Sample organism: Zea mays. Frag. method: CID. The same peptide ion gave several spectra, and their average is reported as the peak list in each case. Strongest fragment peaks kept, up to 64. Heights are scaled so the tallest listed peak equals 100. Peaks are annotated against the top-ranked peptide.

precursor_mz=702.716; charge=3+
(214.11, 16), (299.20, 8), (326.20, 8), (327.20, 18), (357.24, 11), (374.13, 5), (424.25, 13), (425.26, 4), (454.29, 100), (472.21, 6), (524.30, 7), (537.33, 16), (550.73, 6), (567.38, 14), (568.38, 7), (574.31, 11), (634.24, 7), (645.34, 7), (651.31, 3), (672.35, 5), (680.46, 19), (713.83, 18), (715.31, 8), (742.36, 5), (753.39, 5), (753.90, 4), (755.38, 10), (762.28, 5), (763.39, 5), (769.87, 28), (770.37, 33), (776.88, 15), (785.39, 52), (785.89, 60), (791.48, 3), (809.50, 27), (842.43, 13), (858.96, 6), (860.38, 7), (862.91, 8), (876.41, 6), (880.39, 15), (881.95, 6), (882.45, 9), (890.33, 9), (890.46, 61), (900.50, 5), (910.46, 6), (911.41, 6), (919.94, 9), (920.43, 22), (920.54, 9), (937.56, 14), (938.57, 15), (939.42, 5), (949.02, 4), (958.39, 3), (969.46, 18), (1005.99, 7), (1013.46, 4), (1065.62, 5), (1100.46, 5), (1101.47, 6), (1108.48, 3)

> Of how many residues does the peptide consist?
Residues: 19.

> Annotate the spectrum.
y3: 357.24
y4: 454.29
y5: 567.38
y6: 680.46
y7: 809.50
y8: 937.56
y9: 1065.62
y11²⁺: 672.35
y13²⁺: 785.39
y15²⁺: 890.46
b3: 214.11
b4: 327.20
b5: 424.25
b6: 537.33
b9: 910.46
y7-H2O: 791.48
y8-NH3: 920.54
y9-H2O²⁺: 524.30
y13-CH4SO²⁺: 753.39
y13-NH3²⁺: 776.88
y15-NH3²⁺: 881.95
a4: 299.20
internal-PEM[Oxidation]: 374.13
internal-PLPEM[Oxidation]M: 715.31
y5 iso1: 568.38
y13-CH4SO²⁺ iso1: 753.90
y13²⁺ iso1: 785.89
y15-NH3²⁺ iso1: 882.45
y8 iso1: 938.57

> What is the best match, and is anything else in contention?
AAALPLPEM[Oxidation]MQQEIIPPLK, high or AAALPLPEMM[Oxidation]QQEIIPPLK, very low

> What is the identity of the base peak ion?
Ion: y4. m/z: 454.29. Corresponds to the last 4 residues (PPLK), charge 1+.

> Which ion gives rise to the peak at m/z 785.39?
Peak at m/z 785.39, assigned y13²⁺: the last 13 residues (PEMMQQEIIPPLK), charge 2+.

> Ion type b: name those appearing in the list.
b3, b4, b5, b6 and b9.

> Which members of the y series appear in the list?
y3, y4, y5, y6, y7, y8, y9, y11, y13 and y15.